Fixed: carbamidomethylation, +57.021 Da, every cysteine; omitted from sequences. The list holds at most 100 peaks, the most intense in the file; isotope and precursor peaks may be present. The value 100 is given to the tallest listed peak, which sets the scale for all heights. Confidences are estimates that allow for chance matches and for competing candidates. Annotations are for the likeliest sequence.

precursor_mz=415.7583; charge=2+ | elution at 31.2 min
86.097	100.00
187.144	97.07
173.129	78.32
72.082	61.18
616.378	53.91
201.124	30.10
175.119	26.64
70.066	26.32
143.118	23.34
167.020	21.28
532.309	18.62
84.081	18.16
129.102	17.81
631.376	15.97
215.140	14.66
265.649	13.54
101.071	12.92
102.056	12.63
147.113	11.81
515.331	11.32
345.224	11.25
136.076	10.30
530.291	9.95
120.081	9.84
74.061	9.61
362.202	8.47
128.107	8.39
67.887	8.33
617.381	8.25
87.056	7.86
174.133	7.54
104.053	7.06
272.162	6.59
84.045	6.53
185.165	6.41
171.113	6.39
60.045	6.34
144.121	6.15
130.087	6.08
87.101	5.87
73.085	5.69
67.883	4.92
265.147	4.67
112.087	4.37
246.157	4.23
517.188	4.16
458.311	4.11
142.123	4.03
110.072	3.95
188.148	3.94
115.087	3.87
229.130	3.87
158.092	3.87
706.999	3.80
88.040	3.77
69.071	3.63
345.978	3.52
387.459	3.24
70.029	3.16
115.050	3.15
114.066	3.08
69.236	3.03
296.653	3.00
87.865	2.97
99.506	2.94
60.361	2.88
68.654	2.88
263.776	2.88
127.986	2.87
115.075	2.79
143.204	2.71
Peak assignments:
y1: 175.119
y2: 246.157
y3: 345.224
y4: 458.311
y5: 515.331
y6: 616.378
b2: 215.140
y1-NH3: 158.092
y2-NH3: 229.130
a1: 74.061
a2: 187.144
int. GL-CO: 143.118
int. GL: 171.113
int. ITG: 272.162
imm V: 72.082
imm L/I: 86.097
imm R-NH3: 112.087
imm V iso1: 73.085
imm L/I iso1: 87.101
int. GL-CO iso1: 144.121
a2 iso1: 188.148
y6 iso1: 617.381
Match: TITGLVAR 99%
Calculated monoisotopic mass: 829.5022 Da
Share of listed intensity explained: 51%
Bonds covered: 6 of 7
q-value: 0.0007
Measured neutral mass: 829.502 Da
Residues the ladder does not order: T1-I2

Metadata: For digestion, trypsin was used. Recorded with HCD fragmentation (instrument: Q Exactive).